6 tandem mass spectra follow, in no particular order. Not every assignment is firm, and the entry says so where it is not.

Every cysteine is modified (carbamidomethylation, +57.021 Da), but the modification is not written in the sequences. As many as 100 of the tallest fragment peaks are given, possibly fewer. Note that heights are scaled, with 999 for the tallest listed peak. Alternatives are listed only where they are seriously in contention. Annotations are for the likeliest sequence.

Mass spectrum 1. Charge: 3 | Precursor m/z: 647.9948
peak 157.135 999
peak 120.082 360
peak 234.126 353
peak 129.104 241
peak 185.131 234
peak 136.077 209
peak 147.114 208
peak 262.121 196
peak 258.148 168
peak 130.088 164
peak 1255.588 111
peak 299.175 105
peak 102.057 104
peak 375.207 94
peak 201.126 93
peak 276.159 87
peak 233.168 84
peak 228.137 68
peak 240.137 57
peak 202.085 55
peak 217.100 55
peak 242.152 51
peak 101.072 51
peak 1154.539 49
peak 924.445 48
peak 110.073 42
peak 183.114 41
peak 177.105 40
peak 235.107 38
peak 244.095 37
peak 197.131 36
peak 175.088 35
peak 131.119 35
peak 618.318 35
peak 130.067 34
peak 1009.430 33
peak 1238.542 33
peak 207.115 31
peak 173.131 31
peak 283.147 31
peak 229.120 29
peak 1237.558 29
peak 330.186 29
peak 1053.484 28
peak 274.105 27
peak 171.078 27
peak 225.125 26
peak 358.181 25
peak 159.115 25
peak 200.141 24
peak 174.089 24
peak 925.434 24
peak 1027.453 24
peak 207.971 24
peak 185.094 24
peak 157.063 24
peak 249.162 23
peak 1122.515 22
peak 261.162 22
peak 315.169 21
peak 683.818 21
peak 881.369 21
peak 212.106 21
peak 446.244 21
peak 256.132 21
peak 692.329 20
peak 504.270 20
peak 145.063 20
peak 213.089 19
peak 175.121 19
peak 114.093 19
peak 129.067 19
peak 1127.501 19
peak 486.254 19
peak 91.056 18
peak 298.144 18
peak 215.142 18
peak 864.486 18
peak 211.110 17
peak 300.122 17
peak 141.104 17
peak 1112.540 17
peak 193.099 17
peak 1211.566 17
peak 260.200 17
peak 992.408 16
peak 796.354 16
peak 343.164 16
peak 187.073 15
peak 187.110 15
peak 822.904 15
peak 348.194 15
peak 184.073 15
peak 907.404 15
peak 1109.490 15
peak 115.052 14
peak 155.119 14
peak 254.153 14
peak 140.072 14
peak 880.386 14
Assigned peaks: -
Possible identities: unidentified

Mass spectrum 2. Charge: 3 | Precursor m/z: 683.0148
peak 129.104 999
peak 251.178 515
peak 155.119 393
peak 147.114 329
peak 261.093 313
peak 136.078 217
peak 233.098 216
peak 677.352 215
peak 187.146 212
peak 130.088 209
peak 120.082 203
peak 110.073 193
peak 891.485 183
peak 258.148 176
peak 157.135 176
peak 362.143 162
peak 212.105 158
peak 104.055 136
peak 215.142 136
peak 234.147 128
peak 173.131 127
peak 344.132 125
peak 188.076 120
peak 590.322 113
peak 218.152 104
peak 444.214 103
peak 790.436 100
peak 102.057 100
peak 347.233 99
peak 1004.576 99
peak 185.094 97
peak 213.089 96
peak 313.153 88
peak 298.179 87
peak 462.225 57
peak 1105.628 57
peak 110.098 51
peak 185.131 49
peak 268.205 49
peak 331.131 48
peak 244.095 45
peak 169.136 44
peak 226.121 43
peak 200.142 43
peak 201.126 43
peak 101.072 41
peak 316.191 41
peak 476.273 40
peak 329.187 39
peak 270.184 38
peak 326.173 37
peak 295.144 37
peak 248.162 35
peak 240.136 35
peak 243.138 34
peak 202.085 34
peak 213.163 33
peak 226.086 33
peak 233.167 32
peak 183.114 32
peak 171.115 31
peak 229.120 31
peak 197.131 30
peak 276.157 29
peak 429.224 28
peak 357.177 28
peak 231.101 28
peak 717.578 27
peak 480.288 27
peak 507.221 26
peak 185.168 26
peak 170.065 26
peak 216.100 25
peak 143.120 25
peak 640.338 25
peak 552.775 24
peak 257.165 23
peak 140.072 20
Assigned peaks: -
Possible identities: no peptide assigned

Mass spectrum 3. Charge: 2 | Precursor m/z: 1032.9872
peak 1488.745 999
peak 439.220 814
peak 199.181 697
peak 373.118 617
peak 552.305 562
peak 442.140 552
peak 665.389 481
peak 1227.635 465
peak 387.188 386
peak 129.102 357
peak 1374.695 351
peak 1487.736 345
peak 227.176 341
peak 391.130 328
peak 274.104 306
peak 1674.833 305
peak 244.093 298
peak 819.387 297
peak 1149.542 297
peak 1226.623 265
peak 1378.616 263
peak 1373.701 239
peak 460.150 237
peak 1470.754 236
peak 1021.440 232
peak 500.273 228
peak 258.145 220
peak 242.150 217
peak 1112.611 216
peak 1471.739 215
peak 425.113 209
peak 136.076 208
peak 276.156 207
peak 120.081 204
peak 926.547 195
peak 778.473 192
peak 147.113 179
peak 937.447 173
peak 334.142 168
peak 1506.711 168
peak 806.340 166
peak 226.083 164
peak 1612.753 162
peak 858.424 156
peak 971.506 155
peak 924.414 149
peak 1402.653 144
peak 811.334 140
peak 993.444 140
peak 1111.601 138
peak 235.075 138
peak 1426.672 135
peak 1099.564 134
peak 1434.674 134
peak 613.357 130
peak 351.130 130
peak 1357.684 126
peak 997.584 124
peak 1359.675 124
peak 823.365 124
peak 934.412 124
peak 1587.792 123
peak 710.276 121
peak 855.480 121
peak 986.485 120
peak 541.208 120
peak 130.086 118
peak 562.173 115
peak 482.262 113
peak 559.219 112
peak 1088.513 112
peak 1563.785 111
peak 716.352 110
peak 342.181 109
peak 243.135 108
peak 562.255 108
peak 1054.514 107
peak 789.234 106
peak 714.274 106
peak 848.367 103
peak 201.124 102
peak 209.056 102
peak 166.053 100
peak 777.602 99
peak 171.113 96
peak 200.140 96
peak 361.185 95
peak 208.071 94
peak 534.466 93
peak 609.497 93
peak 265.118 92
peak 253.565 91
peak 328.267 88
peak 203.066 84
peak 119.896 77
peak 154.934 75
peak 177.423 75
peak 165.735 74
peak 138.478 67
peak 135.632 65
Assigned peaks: 120.081 [imm. F], 129.102 [y1-H2O], 130.086 [y1-NH3], 136.076 [imm. Y], 147.113 [y1], 226.083 [b2-H2O], 244.093 [b2], 258.145 [y2-H2O], 276.156 [y2], 334.142 [M[+15.9949]SV internal], 361.185 [VNF internal], 373.118 [b3-H2O], 391.130 [b3], 439.220 [y3], 460.150 [b4-H2O], 552.305 [y4], 559.219 [b5-H2O], 665.389 [y5], 778.473 [y6], 1111.601 [y9], 1112.611 [y9 isotope], 1226.623 [y10], 1227.635 [y10 isotope], 1373.701 [y11], 1374.695 [y11 isotope], 1487.736 [y12], 1488.745 [y12 isotope]
Possible identities: {"ENM[+15.9949]SVNFDDAFILIYEK via the M+1 peak": "75%", "ENM[+15.9949]SVN[+0.9840]FDDAFILIYEK": "15%"}
Deamidation and a 13C precursor both add about 1 Da.

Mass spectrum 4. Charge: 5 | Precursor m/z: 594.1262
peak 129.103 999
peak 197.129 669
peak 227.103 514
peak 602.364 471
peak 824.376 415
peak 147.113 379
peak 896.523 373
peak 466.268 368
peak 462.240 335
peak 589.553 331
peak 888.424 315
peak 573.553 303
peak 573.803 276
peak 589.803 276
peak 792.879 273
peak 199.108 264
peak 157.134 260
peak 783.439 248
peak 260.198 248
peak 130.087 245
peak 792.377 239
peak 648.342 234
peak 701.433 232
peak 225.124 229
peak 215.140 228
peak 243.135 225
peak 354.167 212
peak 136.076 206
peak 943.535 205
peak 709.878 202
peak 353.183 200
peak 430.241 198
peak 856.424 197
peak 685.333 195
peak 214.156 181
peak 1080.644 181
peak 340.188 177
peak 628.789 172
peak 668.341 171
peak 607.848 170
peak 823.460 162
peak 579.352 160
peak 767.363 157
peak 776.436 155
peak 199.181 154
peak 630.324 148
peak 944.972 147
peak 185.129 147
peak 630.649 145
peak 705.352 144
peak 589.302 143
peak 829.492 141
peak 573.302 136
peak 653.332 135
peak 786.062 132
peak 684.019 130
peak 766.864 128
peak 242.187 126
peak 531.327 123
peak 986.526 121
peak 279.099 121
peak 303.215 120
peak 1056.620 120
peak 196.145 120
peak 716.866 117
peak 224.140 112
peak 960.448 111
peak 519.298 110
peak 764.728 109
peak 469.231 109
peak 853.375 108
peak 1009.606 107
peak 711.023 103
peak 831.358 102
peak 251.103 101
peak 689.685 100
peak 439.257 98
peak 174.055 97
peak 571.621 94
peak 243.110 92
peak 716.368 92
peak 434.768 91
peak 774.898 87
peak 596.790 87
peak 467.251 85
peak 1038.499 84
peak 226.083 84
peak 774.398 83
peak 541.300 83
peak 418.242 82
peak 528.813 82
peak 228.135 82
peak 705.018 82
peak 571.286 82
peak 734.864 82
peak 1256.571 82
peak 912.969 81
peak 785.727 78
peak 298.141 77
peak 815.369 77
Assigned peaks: 129.103 [y1-H2O], 130.087 [y1-NH3], 147.113 [y1], 157.134 [a2], 185.129 [b2], 298.141 [APE internal], 303.215 [y2], 340.188 [PEL internal], 418.242 [y3], 469.231 [PELE internal], 528.813 [y9++], 531.327 [y4], 541.300 [b5], 602.364 [y5], 607.848 [y11++], 701.433 [y6], 709.878 [y13++], 774.398 [y14++], 774.898 [y14++ isotope], 783.439 [b7], 829.492 [y7], 896.523 [b8], 943.535 [y8], 1009.606 [b9], 1056.620 [y9], 1080.644 [b10]
Possible identities: {"AIENIKNIIAPELEGM[+15.9949]SALNQVAIDRK": "99%"}
PTMs: oxidation on M16 | Error: +1.3 ppm

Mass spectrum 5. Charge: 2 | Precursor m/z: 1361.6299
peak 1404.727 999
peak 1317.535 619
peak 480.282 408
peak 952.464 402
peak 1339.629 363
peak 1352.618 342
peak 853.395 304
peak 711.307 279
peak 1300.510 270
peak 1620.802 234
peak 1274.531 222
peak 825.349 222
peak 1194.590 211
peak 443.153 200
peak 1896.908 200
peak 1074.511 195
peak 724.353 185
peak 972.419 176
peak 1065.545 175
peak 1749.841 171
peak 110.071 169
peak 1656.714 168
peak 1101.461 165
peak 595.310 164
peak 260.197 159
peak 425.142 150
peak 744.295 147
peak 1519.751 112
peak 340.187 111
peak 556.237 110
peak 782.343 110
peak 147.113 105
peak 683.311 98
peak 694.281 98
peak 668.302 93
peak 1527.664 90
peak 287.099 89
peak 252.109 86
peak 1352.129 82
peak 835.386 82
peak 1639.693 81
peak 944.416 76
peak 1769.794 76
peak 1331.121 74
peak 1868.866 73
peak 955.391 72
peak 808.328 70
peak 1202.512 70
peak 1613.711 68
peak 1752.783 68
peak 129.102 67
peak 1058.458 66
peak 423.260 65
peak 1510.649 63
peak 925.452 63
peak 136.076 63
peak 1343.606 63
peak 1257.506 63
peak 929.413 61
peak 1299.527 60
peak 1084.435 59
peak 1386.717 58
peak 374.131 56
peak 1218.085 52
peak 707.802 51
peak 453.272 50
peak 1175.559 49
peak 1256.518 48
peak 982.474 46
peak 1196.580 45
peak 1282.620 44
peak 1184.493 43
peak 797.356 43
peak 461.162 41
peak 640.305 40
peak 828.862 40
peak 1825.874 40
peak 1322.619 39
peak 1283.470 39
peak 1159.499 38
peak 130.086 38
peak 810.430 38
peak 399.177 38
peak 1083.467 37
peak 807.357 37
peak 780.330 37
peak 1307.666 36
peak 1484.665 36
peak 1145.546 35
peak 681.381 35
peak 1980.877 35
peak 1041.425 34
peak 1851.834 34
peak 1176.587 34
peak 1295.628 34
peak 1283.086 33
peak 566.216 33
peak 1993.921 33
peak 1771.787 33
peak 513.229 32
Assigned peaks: 110.071 [imm. H], 129.102 [y1-H2O], 130.086 [y1-NH3], 136.076 [imm. Y], 147.113 [y1], 252.109 [HN internal], 260.197 [y2], 340.187 [PIE internal], 399.177 [HNF internal], 423.260 [y3], 453.272 [PIEI internal], 461.162 [b4], 480.282 [y4], 556.237 [b5-H2O], 595.310 [y5], 681.381 [PIEIVE internal], 694.281 [b6-NH3], 707.802 [b12++], 711.307 [b6], 724.353 [y6], 808.328 [b7-NH3], 825.349 [b7], 828.862 [b14++], 835.386 [y7-H2O], 853.395 [y7], 944.416 [a8], 952.464 [y8], 955.391 [b8-NH3], 972.419 [b8], 1065.545 [y9], 1074.511 [y18++], 1084.435 [b9-NH3], 1101.461 [b9], 1176.587 [y10-H2O], 1184.493 [b10-H2O], 1194.590 [y10], 1202.512 [b10], 1218.085 [y21++], 1282.620 [y22++], 1299.527 [b11-H2O], 1300.510 [b11-NH3], 1307.666 [y11], 1317.535 [b11], 1352.129 [precursor-H2O++], 1352.618 [precursor-NH3++], 1386.717 [y12-H2O], 1404.727 [y12], 1510.649 [b13-NH3], 1519.751 [y13], 1527.664 [b13], 1620.802 [y14], 1639.693 [b14-NH3], 1656.714 [b14], 1749.841 [y15], 1752.783 [b15-NH3], 1769.794 [b15], 1851.834 [b16-NH3], 1868.866 [b16], 1896.908 [y16], 1980.877 [b17-NH3], 1993.921 [y17-NH3]
Possible identities: {"[+42.0106]-N[+0.9840]ESSLHNFETDPIEIVEEDGYLK via the M+1 peak": "99%"}
PTMs: acetylation on the N-terminus and deamidation on N1

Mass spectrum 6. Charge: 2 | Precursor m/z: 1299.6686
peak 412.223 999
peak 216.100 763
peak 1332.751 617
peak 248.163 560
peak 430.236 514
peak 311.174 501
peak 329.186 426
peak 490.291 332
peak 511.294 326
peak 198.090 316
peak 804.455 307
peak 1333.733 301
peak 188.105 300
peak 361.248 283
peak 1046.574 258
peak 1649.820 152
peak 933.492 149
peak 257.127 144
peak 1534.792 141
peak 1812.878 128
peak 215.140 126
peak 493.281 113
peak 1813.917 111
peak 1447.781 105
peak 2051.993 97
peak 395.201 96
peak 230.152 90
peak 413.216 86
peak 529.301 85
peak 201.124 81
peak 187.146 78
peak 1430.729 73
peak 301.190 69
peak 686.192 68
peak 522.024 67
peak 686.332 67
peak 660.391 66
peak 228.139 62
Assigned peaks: 187.146 [TI-CO internal], 188.105 [a2], 198.090 [b2-H2O], 201.124 [TV internal], 215.140 [TI internal], 216.100 [b2], 228.139 [VQ internal], 230.152 [y2-H2O], 248.163 [y2], 257.127 [QQ internal], 301.190 [a3], 311.174 [b3-H2O], 329.186 [b3], 361.248 [y3], 412.223 [b4-H2O], 413.216 [b4-NH3], 430.236 [b4], 490.291 [y4], 511.294 [b5-H2O], 529.301 [b5], 660.391 [y6], 804.455 [y8], 933.492 [y9], 1046.574 [y10], 1332.751 [y13], 1333.733 [y13 isotope], 1430.729 [y14-NH3], 1447.781 [y14], 1534.792 [y15], 1649.820 [y16], 1812.878 [y17], 2051.993 [y19-NH3]
Possible identities: {"NTITVQQYDSN[+0.9840]GTKLEGSAVEITK via the M+1 peak": "95%"}
PTMs: deamidation on N11

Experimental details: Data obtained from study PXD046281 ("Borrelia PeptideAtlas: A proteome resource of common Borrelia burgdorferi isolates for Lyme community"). The sample was sourced from Borreliella burgdorferi. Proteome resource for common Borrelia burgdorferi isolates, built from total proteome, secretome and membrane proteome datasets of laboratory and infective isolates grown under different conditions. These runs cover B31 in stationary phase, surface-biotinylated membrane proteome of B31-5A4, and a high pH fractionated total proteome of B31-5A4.